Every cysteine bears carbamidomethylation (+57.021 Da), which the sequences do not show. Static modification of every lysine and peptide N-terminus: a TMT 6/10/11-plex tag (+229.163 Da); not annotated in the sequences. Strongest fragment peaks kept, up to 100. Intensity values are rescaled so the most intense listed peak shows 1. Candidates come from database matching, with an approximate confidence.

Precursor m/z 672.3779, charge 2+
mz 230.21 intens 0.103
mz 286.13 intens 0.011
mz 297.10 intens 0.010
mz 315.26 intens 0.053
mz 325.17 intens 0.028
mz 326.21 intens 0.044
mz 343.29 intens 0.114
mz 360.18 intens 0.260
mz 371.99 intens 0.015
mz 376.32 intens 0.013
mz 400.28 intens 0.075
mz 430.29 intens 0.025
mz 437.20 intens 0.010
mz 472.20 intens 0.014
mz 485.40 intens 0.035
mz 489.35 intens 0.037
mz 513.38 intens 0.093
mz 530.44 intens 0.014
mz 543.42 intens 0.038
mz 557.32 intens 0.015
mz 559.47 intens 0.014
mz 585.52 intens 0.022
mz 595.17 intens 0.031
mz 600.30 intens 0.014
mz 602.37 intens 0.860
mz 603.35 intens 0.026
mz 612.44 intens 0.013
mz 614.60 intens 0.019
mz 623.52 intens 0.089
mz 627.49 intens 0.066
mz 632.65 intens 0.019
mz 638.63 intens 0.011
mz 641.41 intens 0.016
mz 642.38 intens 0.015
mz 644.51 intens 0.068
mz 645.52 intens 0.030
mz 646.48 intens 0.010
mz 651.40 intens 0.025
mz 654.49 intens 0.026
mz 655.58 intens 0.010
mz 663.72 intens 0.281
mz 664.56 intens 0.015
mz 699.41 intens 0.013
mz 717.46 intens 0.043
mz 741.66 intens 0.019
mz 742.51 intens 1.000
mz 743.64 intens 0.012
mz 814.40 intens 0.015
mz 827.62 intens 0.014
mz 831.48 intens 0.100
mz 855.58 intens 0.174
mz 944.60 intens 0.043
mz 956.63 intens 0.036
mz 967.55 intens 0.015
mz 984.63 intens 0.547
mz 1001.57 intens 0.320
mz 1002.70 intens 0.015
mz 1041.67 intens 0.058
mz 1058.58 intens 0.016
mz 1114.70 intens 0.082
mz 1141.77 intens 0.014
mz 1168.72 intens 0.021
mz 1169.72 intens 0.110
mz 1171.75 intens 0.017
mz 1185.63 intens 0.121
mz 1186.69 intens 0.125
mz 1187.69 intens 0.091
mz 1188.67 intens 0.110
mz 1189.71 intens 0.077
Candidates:
1) LGINDIEGQR - firm, 99%
Chemical formula: C54[13C]4H99N16[15N]O19
Calculated mass: 1342.7408 Da
Precursor mass error: +0.4 ppm
Cleavages seen: 9 of 9
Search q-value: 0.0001
Protein's organism: Homo sapiens
Observed mass: 1342.741 Da
Fragment assignments: 742.51 is b5, 602.37 is y5, 984.63 is b7, 1001.57 is y9, 663.72 is precursor-18^2, 360.18 is y3, 855.58 is b6, 343.29 is b1, 1169.72 is b9, 831.48 is y7, 513.38 is b3, 400.28 is b2, 627.49 is b4, 1041.67 is b8, 315.26 is a1, 717.46 is y6, 944.60 is y8, 489.35 is y4, 956.63 is a7, 485.40 is a3, 603.35 is y5 isotope, 1002.70 is y9 isotope, 743.64 is b5 isotope

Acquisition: Sample from Homo sapiens. Recorded for this sample: run type: fraction series; strain: Jurkat; material: cells; health: T-cell acute lymphoblastic leukemia cell line; time: 4 hours; tmt channels: vehicle (DMSO) x3, ALV1 1 µM, ALV2 1 µM; fraction: 11. The digesting enzyme was trypsin. Fragmentation: CID; instrument: Orbitrap Fusion Lumos. Fragments were measured at unit resolution, so match them within 0.5 m/z.